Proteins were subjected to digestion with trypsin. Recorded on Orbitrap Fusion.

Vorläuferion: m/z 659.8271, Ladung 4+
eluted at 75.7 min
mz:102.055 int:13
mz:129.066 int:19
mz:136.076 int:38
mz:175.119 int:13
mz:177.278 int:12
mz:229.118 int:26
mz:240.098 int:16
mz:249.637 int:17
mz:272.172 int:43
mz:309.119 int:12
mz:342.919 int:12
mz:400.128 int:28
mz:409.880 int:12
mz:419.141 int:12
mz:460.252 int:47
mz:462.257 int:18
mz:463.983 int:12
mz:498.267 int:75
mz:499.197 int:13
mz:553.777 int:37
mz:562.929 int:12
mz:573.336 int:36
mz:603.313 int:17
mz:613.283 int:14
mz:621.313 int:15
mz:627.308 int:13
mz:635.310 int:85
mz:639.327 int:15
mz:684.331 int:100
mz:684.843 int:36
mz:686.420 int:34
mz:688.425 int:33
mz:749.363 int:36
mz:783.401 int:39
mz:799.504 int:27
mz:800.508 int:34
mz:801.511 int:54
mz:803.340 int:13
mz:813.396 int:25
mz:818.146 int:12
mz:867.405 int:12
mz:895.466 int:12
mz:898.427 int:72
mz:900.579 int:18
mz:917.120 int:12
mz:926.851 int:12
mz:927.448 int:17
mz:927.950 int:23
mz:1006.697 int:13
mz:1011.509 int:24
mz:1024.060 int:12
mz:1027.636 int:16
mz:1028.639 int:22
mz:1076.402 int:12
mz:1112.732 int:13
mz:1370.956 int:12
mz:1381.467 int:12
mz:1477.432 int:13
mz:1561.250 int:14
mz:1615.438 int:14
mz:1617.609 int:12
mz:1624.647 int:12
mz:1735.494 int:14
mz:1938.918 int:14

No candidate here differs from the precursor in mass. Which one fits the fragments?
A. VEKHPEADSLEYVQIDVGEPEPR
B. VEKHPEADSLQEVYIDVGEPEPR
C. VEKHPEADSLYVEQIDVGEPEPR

Final answer: C, VEKHPEADSLYVEQIDVGEPEPR. Matched b and y ions per candidate: 14 for A, 13 for B and 16 for C.

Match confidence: 0.99
Ions assigned: imm. E = 102.055, imm. Y = 136.076, y1 = 175.119, b2 = 229.118, y4^2 = 249.637, y2 = 272.172, y4 = 498.267, b10^2 = 553.777, internal PEADSL = 613.283, y5 = 627.308, b11^2 = 635.310, y6 = 684.331, b12^2 = 684.843, b13^2 = 749.363, y7 = 783.401, b14^2 = 813.396, y8 = 898.427, b16^2 = 927.448, b16^2+i = 927.950, y9 = 1011.509